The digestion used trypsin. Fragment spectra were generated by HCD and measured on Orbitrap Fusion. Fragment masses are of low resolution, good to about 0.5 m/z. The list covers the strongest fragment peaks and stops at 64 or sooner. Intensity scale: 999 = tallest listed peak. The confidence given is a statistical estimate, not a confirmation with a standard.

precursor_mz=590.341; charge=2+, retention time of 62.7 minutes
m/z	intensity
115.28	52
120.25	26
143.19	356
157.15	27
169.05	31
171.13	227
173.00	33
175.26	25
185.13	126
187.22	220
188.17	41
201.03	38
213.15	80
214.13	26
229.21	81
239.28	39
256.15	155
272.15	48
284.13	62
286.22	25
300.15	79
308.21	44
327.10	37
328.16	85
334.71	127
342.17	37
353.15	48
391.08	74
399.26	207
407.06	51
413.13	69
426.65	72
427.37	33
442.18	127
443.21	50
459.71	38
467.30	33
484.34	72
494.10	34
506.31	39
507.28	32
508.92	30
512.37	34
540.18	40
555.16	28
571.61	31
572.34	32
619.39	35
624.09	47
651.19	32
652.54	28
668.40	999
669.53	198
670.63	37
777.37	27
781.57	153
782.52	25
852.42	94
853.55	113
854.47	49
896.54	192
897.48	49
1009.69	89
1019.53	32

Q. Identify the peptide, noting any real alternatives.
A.
  AVLDLPEPVAR | very high

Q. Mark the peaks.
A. a2 143.19 | y1-H2O 157.15 | b2 171.13 | y1 175.26 | y2-NH3 229.21 | a3 256.15 | b3 284.13 | y3-NH3 328.16 | y6++ 334.71 | b4 399.26 | y4 442.18 | y4 iso1 443.21 | a5 484.34 | b5 512.37 | y6 668.40 | y6 iso1 669.53 | y7 781.57 | y7 iso1 782.52 | y8 896.54 | y8 iso1 897.48 | y9 1009.69

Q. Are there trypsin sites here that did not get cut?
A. Zero.

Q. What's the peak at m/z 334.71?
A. That peak, m/z 334.71, is y6++: the last 6 residues (PEPVAR), charge 2+.

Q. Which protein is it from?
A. Complex I NDUFA9 subunit family protein (KEC54_07900, A0AAX3WLL1), residues 249 to 259 (other genes whose proteins hold it: 1).

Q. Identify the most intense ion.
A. m/z 668.40 represents y6, namely the last 6 residues (PEPVAR), charge 1+.